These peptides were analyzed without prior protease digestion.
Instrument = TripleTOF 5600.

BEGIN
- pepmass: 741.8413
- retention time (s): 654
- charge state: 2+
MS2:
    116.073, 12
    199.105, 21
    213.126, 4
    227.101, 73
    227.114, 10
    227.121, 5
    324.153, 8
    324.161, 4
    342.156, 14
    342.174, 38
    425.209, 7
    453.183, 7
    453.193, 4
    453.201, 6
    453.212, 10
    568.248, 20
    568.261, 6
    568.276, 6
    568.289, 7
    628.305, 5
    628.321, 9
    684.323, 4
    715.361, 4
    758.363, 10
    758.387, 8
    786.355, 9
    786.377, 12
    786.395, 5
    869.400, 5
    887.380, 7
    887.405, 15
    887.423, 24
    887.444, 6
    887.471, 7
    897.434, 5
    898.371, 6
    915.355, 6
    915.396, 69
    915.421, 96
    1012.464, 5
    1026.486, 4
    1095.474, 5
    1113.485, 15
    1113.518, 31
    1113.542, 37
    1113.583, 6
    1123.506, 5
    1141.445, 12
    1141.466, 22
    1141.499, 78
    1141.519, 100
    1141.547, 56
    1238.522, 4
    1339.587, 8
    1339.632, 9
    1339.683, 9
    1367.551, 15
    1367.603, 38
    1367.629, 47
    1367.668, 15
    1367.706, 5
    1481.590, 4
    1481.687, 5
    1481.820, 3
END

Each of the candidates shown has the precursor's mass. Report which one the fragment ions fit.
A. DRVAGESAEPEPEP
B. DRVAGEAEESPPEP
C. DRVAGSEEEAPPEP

DRVAGESAEPEPEP, listed as A. A count of matched b and y ions gives 13 for A, 8 for B and 8 for C.

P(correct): 0.99
Labelled peaks:
m/z 116.073: y(1)
m/z 227.101: y(2)-H2O
m/z 324.153: y(3)-H2O
m/z 342.174: y(3)
m/z 425.209: b(4)-NH3
m/z 453.201: y(4)-H2O
m/z 568.261: y(5)
m/z 628.305: b(6)
m/z 684.323: b(13)++
m/z 715.361: b(7)
m/z 758.387: a(8)
m/z 786.377: b(8)
m/z 887.423: a(9)
m/z 897.434: b(9)-H2O
m/z 898.371: b(9)-NH3
m/z 915.421: b(9)
m/z 1012.464: b(10)
m/z 1113.518: a(11)
m/z 1123.506: b(11)-H2O
m/z 1141.519: b(11)
m/z 1238.522: b(12)
m/z 1339.632: a(13)
m/z 1367.603: b(13)
m/z 1367.629: y(13)